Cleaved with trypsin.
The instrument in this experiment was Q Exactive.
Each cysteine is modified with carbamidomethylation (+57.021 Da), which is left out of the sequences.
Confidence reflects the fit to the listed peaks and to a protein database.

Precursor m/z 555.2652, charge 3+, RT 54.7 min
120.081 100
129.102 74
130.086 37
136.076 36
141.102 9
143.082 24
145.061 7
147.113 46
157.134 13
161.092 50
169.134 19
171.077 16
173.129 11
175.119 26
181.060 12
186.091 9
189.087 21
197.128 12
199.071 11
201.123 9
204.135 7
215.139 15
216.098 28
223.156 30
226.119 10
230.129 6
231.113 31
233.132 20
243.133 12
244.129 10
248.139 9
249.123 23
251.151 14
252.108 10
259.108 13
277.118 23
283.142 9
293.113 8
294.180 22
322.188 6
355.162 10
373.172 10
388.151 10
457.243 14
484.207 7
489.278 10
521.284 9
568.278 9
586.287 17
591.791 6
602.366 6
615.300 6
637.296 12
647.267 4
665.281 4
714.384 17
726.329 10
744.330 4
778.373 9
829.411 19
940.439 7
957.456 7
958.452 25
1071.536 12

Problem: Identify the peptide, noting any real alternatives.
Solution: TSQFELEDKEYFK (prob. 0.99)

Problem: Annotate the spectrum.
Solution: Imm-F = 120.081, y1-H2O+ = 129.102, y1-NH3+ = 130.086, Imm-Y = 136.076, y1+ = 147.113, a2+ = 161.092, b2-H2O+ = 171.077, b2+ = 189.087, internal EL-CO = 215.139, internal SQ = 216.098, internal EL = 243.133, internal DK = 244.129, internal FE-CO = 249.123, internal FE-H2O = 259.108, internal FE = 277.118, internal EY = 293.113, y2+ = 294.180, internal EDK-H2O = 355.162, internal EDK = 373.172, y3+ = 457.243, y4-H2O+ = 568.278, y4+ = 586.287, y9-H2O++ = 591.791, y5+ = 714.384, y6+ = 829.411, y7-H2O+ = 940.439, y7+ = 958.452, y8+ = 1071.536

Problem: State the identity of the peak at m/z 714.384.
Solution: The signal at m/z 714.384 is annotated y5+: the last 5 residues (KEYFK), charge 1+.

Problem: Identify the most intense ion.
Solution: m/z 120.081, ion Imm-F, the immonium ion of phenylalanine.

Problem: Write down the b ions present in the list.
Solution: b2.